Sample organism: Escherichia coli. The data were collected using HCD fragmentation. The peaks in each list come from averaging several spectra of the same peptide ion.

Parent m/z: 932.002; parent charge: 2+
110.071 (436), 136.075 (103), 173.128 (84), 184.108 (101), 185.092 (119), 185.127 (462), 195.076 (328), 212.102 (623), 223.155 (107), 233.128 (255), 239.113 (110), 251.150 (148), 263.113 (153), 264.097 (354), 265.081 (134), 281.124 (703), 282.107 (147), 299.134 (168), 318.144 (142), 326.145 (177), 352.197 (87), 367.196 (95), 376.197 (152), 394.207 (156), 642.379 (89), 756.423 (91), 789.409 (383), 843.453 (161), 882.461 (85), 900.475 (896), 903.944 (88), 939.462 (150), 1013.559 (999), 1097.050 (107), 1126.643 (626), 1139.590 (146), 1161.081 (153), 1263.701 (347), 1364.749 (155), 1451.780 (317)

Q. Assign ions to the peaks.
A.
y1	185.127
y6	642.379
y7	756.423
y8	843.453
y9	900.475
y10	1013.559
y11	1126.643
y12	1263.701
y13	1364.749
y14	1451.780
b2	212.102
b3	299.134
y9-H2O	882.461
b2-NH3	195.076
b3-H2O	281.124
b3-NH3	282.107
b4-H2O	394.207
a2	184.108
internal-PS	185.092
internal-HL-CO	223.155
internal-TH	239.113
internal-HL	251.150
internal-STH	326.145
internal-THL	352.197
immonium H	110.071

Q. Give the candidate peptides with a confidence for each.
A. NPSISTHLLGSNASSVIR[Label:13C(6)15N(4)] [99%]

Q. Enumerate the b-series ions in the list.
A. b2 and b3.

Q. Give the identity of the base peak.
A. The ion y10 gives the peak at m/z 1013.559; it corresponds to the last 10 residues (LGSNASSVIR), charge 1+.